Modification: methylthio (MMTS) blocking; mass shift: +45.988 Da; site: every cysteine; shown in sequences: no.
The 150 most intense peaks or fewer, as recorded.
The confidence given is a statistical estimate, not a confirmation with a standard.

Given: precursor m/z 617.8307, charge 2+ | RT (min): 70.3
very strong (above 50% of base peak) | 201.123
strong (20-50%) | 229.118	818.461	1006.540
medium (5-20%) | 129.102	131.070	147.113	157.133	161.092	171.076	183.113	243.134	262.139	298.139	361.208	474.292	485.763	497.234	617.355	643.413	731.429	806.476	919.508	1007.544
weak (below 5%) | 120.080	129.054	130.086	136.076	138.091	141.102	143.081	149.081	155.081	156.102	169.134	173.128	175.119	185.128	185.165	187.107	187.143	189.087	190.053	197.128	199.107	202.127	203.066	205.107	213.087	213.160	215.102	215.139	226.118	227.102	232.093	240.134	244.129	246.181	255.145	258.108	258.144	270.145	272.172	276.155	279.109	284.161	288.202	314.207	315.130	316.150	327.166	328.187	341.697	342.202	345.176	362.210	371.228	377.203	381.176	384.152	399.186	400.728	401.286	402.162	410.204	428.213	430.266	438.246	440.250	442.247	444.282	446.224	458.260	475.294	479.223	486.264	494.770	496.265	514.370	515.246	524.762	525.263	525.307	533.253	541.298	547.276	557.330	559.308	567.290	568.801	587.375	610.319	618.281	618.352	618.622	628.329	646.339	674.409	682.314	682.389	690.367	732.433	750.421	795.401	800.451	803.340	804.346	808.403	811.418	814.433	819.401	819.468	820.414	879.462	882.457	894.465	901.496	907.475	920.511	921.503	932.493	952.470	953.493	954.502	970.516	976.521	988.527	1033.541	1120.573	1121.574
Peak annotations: y1 +K (147.11) | y2 +D (262.14) | y3 +V (361.21) | y4 +I (474.29) | y5 +L (587.38) | y6 +S (674.41) | y7 +G (731.43) | y8 +S (818.46) | y9 +T (919.51) | y10 +S (1006.54) | b2 +DL (229.12) | b3 +S (316.15) | y1-H2O (129.10) | y1-NH3 (130.09) | y2-H2O (244.13) | y8-H2O (800.45) | y8-H2O++ (400.73) | y9-H2O (901.50) | y10-H2O (988.53) | y10-H2O++ (494.77) | b3-H2O (298.14) | b4-H2O (399.19) | a2 (201.12) | internal-ST-CO (161.09) | internal-ST-H2O (171.08) | internal-IV-CO (185.17) | internal-VD-CO (187.11) | internal-ST (189.09) | internal-IV (213.16) | internal-VD (215.10) | internal-SGS (232.09) | internal-GSL-H2O (240.13) | internal-GSL (258.14) | internal-SLI (314.21) | internal-IVD (328.19) | internal-SGSL (345.18) | internal-GSLI (371.23) | a2 M+1 (202.13) | y3 M+1 (362.21) | y4 M+1 (475.29) | y7 M+1 (732.43) | y8 M+1 (819.47) | y9 M+1 (920.51) | y10 M+1 (1007.54)
Candidate sequences:
1. DLSTSGSLIVDK - high, 99%
PTMs: none
Intensity explained: 59%
Cleavages seen: 10 of 11
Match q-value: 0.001

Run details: Taxon: Marchantia polymorpha. The protein sample was treated with trypsin for digestion. Spectra were acquired by HCD fragmentation; the instrument was Orbitrap Exploris 480.